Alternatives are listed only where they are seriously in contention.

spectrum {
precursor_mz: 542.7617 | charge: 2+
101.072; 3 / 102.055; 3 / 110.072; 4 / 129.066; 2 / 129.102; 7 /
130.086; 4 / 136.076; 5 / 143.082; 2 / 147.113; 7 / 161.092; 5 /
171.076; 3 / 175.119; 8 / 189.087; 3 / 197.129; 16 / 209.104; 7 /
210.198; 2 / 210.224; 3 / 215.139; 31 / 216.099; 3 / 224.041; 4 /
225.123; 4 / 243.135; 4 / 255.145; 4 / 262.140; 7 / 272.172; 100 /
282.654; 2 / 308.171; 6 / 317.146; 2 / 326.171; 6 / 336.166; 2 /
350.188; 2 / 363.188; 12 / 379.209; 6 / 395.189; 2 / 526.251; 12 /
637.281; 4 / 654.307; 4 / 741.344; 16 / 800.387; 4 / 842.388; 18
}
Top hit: ELTSQYTDK
Probability correct: 99%
Other possibilities: none found
Molecular formula: C46H73N11O19 | Calculated mass: 1083.5084 Da | Precursor mass error: +0.4 ppm | Intensity explained: 48% | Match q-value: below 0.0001 | Protein: Uncharacterized protein YqxJ (yqxJ, P24809) | Taxon: Bacillus subtilis | Neutral mass: 1083.509 Da
Fragment assignments: 147.113: y1 +K, 262.140: y2 +D, 363.188: y3 +T, 526.251: y4 +Y, 654.307: y5 +Q, 741.344: y6 +S, 842.388: y7 +T, 243.135: b2 +EL, 129.102: y1-H2O, 130.086: y1-NH3, 637.281: y5-NH3, 225.123: b2-H2O, 326.171: b3-H2O, 102.055: a1, 215.139: a2, 161.092: internal-TS-CO, 171.076: internal-TS-H2O, 189.087: internal-TS, 216.099: internal-SQ, 317.146: internal-TSQ, 101.072: imm(Q), 136.076: imm(Y)

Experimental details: The sample was obtained from Bacillus subtilis subsp. subtilis str. 168. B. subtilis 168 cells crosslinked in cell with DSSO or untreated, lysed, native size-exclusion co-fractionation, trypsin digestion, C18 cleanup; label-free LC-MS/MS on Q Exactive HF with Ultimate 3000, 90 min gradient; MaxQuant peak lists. The sample: strain: 168. The peptides come from proteins digested with trypsin.